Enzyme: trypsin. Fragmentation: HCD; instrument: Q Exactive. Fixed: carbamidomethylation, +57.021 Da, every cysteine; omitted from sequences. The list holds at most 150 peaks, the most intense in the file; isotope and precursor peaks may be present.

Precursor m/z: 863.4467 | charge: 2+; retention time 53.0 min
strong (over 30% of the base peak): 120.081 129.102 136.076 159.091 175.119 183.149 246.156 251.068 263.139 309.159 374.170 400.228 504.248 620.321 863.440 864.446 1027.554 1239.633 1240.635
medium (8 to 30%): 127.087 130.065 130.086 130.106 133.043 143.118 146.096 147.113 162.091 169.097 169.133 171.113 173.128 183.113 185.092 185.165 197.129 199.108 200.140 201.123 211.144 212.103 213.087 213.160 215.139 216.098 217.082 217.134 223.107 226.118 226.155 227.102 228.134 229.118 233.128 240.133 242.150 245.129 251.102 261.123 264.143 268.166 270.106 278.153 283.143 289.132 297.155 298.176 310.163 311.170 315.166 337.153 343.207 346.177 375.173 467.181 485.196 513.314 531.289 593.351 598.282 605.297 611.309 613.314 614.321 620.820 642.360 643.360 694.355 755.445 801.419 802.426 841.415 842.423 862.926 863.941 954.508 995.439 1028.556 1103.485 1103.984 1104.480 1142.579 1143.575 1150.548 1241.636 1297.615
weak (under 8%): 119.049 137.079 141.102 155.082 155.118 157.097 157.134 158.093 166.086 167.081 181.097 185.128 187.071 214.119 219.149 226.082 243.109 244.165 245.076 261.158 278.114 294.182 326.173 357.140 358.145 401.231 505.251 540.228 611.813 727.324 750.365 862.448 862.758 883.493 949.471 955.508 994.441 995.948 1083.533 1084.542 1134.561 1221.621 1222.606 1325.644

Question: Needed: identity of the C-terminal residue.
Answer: Arginine (R)

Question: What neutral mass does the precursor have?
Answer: The neutral mass is 1724.879 Da, from (m/z − 1.00728) × 2.

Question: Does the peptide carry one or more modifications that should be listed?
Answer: Yes: cyclisation to pyroglutamate on the N-terminus.

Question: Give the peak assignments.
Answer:
- 175.119: y1 +R
- 246.156: y2 +A
- 343.207: y3 +P
- 400.228: y4 +G
- 513.314: y5 +I
- 642.360: y6 +E
- 755.445: y7 +I
- 883.493: y8 +Q
- 1027.554: y10 +GS
- 1142.579: y11 +D
- 1239.633: y12 +P
- 620.321: y12++
- 374.170: b3 +(pyro)-QYV
- 158.093: y1-NH3
- 1221.621: y12-H2O
- 1222.606: y12-NH3
- 611.309: y12-H2O++
- 357.140: b3-NH3
- 346.177: a3
- 863.440: parent++
- 226.118: int GPA
- 268.166: int IGP
- 270.106: int PDG
- 326.173: int LPD
- 485.196: int PDGSQ
- 598.282: int PDGSQI
- 136.076: imm. Y
- 137.079: imm. Y 13C
- 375.173: b3 13C
- 401.231: y4 13C
- 611.813: y12-H2O++ 13C
- 620.820: y12++ 13C
- 643.360: y6 13C
- 863.941: parent++ 13C
- 864.446: parent++ 13C2
- 1028.556: y10 13C
- 1143.575: y11 13C
- 1240.635: y12 13C
- 1241.636: y12 13C2

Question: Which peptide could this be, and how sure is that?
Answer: (pyro)-QYVLPDGSQIEIGPAR
Confidence in the match: 99%
Other contenders: none close

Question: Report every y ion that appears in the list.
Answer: y1, y2, y3, y4, y5, y6, y7, y8, y10, y11 and y12.

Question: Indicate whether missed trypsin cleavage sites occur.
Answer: Zero.